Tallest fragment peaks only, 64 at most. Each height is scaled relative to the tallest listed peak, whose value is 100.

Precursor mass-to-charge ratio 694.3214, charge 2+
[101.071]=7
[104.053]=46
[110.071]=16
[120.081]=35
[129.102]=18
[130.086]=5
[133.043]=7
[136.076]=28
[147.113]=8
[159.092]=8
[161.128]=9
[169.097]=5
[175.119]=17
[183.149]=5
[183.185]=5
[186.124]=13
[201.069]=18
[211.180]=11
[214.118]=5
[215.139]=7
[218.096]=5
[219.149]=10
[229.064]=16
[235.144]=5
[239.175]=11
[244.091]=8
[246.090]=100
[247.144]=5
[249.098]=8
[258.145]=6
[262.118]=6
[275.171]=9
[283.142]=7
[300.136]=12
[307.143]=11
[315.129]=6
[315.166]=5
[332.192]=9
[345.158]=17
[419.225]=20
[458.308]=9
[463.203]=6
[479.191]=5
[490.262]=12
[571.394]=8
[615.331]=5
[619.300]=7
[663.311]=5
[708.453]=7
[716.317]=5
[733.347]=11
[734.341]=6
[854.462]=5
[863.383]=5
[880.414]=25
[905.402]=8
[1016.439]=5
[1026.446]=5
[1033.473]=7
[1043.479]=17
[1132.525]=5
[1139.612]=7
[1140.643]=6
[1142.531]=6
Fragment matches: nothing assigned
Interpretation: unknown
Precursor neutral mass: 1386.628 Da

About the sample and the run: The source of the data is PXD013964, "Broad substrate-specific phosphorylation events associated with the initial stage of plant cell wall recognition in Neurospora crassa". The specimen is from Neurospora crassa. The sample: strain: FGSC 2489; genotype: wild type; medium: Vogel's salts, pre-grown on 2% sucrose; treatment: glucomannodextrins; dose: 2 mM; time: 2 minute. enzyme=trypsin. Mass spectrometer: Q Exactive.